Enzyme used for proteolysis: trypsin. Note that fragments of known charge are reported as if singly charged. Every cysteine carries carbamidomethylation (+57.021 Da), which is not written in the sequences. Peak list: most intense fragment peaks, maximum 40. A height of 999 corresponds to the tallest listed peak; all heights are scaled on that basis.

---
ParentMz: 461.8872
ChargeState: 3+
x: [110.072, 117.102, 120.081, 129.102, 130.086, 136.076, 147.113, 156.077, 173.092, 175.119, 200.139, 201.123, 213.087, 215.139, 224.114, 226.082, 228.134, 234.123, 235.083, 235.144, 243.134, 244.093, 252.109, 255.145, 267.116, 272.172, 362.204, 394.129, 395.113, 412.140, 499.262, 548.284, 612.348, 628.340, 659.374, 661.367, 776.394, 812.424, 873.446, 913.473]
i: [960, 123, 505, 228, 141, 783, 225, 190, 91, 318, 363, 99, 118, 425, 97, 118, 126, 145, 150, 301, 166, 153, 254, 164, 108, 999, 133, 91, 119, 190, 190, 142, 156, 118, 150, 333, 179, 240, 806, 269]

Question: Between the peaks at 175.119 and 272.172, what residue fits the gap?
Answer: The gap equals 97.053 and corresponds to proline (P), which has a residue mass of 97.053.

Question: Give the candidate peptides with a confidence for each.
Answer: {"VCNHPDLFEPR": 0.99}

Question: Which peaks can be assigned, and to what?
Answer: immonium H at 110.07, immonium F at 120.08, y1 at 175.12, internal PD at 213.09, internal NH-CO at 224.11, internal NH at 252.11, y2-NH3 at 255.15, y2 at 272.17, internal CNH at 412.14, y4 at 548.28, y5 at 661.37, y6 at 776.39, y7 at 873.45

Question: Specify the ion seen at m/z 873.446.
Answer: The ion y7 gives the peak at m/z 873.446; it corresponds to the last 7 residues (PDLFEPR), charge 1+.